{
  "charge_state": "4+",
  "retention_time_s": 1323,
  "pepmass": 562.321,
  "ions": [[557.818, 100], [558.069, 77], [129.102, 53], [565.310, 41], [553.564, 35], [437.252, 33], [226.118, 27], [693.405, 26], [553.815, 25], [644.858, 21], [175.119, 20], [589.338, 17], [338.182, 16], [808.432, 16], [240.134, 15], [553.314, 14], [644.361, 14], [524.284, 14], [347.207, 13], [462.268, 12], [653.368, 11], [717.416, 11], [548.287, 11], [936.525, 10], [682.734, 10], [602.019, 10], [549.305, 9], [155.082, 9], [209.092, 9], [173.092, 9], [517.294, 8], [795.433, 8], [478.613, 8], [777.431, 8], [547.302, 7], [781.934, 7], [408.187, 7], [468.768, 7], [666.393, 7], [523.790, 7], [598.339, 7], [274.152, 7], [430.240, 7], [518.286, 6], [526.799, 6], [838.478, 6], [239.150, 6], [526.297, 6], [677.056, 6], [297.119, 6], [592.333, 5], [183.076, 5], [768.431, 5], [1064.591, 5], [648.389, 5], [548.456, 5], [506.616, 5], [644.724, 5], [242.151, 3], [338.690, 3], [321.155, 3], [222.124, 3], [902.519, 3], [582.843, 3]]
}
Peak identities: y1 175.119 | y2 338.182 | y3 437.252 | y4 565.310 | y5 693.405 | y5(2+) 347.207 | y6 808.432 | y7 936.525 | y7(2+) 468.768 | y8 1064.591 | y9(2+) 589.338 | y10(2+) 653.368 | y11(2+) 717.416 | y11(3+) 478.613 | y12(2+) 781.934 | y13(2+) 838.478 | y14(2+) 902.519 | y14(3+) 602.019 | y15(3+) 644.724 | y16(3+) 682.734 | b13(2+) 777.431 | y2-17 321.155 | y4-18 547.302 | y4-17 548.287 | y5-17(2+) 338.690 | y8-18(2+) 523.790 | y8-17(2+) 524.284 | y10-18(2+) 644.361 | y10-17(2+) 644.858 | b2-18 183.076 | b3-18 297.119 | b5-18 553.314 | b6-18 666.393 | b7-18 795.433 | b8-18(2+) 462.268 | b9-18(2+) 526.297 | b10-18(2+) 582.843 | b13-18(2+) 768.431 | a2 173.092 | p-18(4+) 557.818 | p-17(4+) 558.069 | internal-QL 242.151 | b9-18(2+) M+1 526.799
Putative peptide: EANKKIEKQLQKDKQVYR [0.99]
Chemical formula: C98H168N30O30 | Calculated mass: 2245.2543 Da | Matched intensity: 71% | Bonds covered: 16 of 17 | Stretches of unproven order: E1-A2

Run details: Material from Homo sapiens was analysed. Proteolysis was carried out with trypsin. The method of fragmentation was HCD.